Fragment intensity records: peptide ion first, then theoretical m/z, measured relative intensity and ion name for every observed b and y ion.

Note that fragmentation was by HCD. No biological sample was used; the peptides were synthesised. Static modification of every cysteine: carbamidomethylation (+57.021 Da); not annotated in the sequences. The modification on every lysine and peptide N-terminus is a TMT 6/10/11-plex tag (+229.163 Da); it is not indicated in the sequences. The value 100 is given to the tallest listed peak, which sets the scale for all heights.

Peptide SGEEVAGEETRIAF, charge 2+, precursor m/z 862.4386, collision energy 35
166.086 / 11.0 y1
237.123 / 14.0 y2
317.202 / 35.0 b1
374.224 / 14.0 b2
503.266 / 44.0 b3
506.309 / 9.0 y4
607.356 / 100.0 y5
632.309 / 69.0 b4
687.839 / 80.0 b11++
731.377 / 70.0 b5
736.399 / 21.0 y6
744.381 / 24.0 b12++
779.899 / 46.0 b13++
802.414 / 72.0 b6
859.436 / 33.0 b7
922.463 / 20.0 y8
988.478 / 60.0 b8
993.500 / 33.0 y9
1092.568 / 28.0 y10
1117.521 / 48.0 b9
1218.569 / 10.0 b10
1221.611 / 22.0 y11
1407.675 / 16.0 y13

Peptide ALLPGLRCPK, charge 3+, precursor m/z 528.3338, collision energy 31
237.168 / 17.0 y2++
301.207 / 23.0 b1
317.183 / 17.0 y3++
376.276 / 20.0 y1
395.234 / 5.0 y4++
414.291 / 30.0 b2
451.776 / 2.0 y5++
473.328 / 100.0 y2
475.821 / 59.0 b7++
480.287 / 3.0 y6++
527.375 / 69.0 b3
555.836 / 27.0 b8++
585.355 / 17.0 y8++
604.363 / 2.0 b9++
633.359 / 44.0 y3
641.897 / 36.0 y9++
681.450 / 36.0 b5
794.534 / 14.0 b6
1056.619 / 9.0 y7

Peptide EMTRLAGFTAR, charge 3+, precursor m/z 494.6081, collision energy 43
175.119 / 100.0 y1
246.156 / 13.0 y2
347.204 / 17.0 y3
359.213 / 55.0 b1
374.205 / 24.0 b4++
430.747 / 4.0 b5++
446.262 / 3.0 y8++
466.265 / 5.0 b6++
490.253 / 47.0 b2
494.272 / 18.0 y4
494.776 / 41.0 b7++
496.785 / 3.0 y9++
551.294 / 56.0 y5
562.306 / 18.0 y10++
568.310 / 20.0 b8++
591.301 / 21.0 b3
618.834 / 12.0 b9++
622.331 / 66.0 y6
735.415 / 30.0 y7
747.402 / 1.0 b4
931.523 / 2.0 b6
988.545 / 1.0 b7
1123.604 / 3.0 y10

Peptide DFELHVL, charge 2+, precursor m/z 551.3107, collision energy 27
231.170 / 5.0 y2
368.229 / 4.0 y3
436.229 / 100.0 b5++
481.313 / 2.0 y4
485.763 / 36.0 b6++
621.308 / 8.0 b3
734.392 / 25.0 b4
871.451 / 5.0 b5

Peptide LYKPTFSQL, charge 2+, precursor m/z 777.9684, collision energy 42
132.102 / 3.0 y1
260.160 / 5.0 y2
343.254 / 100.0 b1
347.193 / 4.0 y3
480.818 / 2.0 b4++
494.261 / 1.0 y4
506.318 / 58.0 b2
531.342 / 30.0 b5++
604.876 / 20.0 b6++
648.392 / 17.0 b7++
692.361 / 9.0 y6
712.421 / 5.0 b8++
863.576 / 12.0 b3
1049.619 / 6.0 y7
1061.676 / 1.0 b5
1212.683 / 4.0 y8

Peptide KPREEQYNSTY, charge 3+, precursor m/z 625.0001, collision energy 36
182.081 / 85.0 y1
283.129 / 25.0 y2
294.218 / 5.0 b1++
420.795 / 4.0 b3++
549.837 / 25.0 b5++
587.428 / 16.0 b1
613.867 / 42.0 b6++
695.398 / 33.0 b7++
752.420 / 100.0 b8++
795.936 / 26.0 b9++
846.459 / 4.0 b10++

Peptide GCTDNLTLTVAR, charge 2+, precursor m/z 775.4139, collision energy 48
175.119 / 90.0 y1
246.156 / 18.0 y2
287.192 / 26.0 b1
345.224 / 11.0 y3
446.272 / 9.0 y4
447.222 / 31.0 b2
548.270 / 19.0 b3
559.356 / 10.0 y5
660.404 / 7.0 y6
663.297 / 85.0 b4
773.488 / 5.0 y7
777.340 / 100.0 b5
887.531 / 23.0 y8
890.424 / 23.0 b6
991.472 / 9.0 b7
1002.558 / 4.0 y9

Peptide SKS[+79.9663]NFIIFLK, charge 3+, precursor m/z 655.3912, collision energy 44
317.202 / 11.0 b1
337.734 / 14.0 b2++
376.276 / 100.0 y1
478.254 / 2.0 b4++
489.360 / 59.0 y2
551.789 / 9.0 b5++
562.357 / 4.0 y7++
608.331 / 6.0 b6++
636.428 / 70.0 y3
664.873 / 2.0 b7++
674.460 / 3.0 b2
749.512 / 45.0 y4
862.596 / 10.0 y5
1009.665 / 2.0 y6

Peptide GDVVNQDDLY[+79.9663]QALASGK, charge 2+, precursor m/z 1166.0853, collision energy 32
287.192 / 11.0 b1
376.276 / 57.0 y1
402.219 / 100.0 b2
433.297 / 56.0 y2
501.287 / 62.0 b3
520.329 / 94.0 y3
591.366 / 85.0 y4
600.355 / 75.0 b4
704.450 / 41.0 y5
714.398 / 34.0 b5
775.488 / 34.0 y6
842.457 / 33.0 b6
903.546 / 22.0 y7
957.484 / 72.0 b7
1072.511 / 84.0 b8
1146.576 / 17.0 y8
1185.595 / 26.0 b9
1259.660 / 38.0 y9
1374.687 / 36.0 y10
1428.625 / 15.0 b10
1489.714 / 14.0 y11
1556.683 / 10.0 b11
1627.720 / 12.0 b12
1731.815 / 16.0 y13
1740.804 / 12.0 b13
1811.841 / 15.0 b14
1830.884 / 7.0 y14
1929.952 / 9.0 y15

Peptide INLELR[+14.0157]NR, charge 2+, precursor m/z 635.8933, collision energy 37
175.119 / 43.0 y1
289.162 / 21.0 y2
343.254 / 56.0 b1
457.297 / 46.0 b2
459.279 / 3.0 y3
464.770 / 4.0 y7++
491.816 / 23.0 b6++
548.837 / 39.0 b7++
570.381 / 31.0 b3
572.363 / 26.0 y4
699.424 / 100.0 b4
701.405 / 7.0 y5
812.508 / 31.0 b5
814.489 / 4.0 y6
928.532 / 15.0 y7
982.625 / 4.0 b6

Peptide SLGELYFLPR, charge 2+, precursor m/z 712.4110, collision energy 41
175.119 / 26.0 y1
272.172 / 42.0 y2
317.202 / 36.0 b1
385.256 / 11.0 y3
430.286 / 12.0 b2
487.308 / 12.0 b3
532.324 / 9.0 y4
616.350 / 82.0 b4
695.388 / 11.0 y5
729.434 / 100.0 b5
808.472 / 24.0 y6
892.498 / 74.0 b6
937.514 / 3.0 y7
994.536 / 17.0 y8
1039.566 / 23.0 b7
1107.620 / 14.0 y9
1152.650 / 3.0 b8

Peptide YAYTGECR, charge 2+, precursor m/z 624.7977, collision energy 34
175.119 / 34.0 y1
335.150 / 100.0 y2
393.234 / 31.0 b1
464.271 / 38.0 b2
521.214 / 5.0 y4
622.261 / 5.0 y5
627.334 / 35.0 b3
728.382 / 17.0 b4
785.403 / 16.0 b5
856.362 / 43.0 y7
914.446 / 73.0 b6
1074.476 / 14.0 b7

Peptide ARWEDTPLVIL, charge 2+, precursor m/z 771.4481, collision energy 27
245.186 / 12.0 y2
444.232 / 5.0 b5++
494.756 / 2.0 b6++
543.282 / 1.0 b7++
554.391 / 3.0 y5
599.825 / 27.0 b8++
649.359 / 100.0 b9++
655.439 / 3.0 y6
705.901 / 70.0 b10++
887.457 / 6.0 b5
988.505 / 2.0 b6
1198.642 / 4.0 b8
1297.710 / 7.0 b9

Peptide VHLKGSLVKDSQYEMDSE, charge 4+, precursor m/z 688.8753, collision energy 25
148.060 / 44.0 y1
235.092 / 54.0 y2
329.239 / 4.0 b1
350.119 / 10.0 y3
398.597 / 2.0 b7+++
431.620 / 3.0 b8+++
481.160 / 10.0 y4
550.706 / 13.0 b9+++
589.048 / 19.0 b10+++
610.202 / 3.0 y5
618.059 / 14.0 b11+++
646.926 / 2.0 b8++
660.745 / 72.0 b12+++
715.100 / 51.0 b13+++
758.114 / 100.0 b14+++
773.266 / 2.0 y6
801.794 / 41.0 b15+++
840.136 / 66.0 b16+++
869.147 / 16.0 b17+++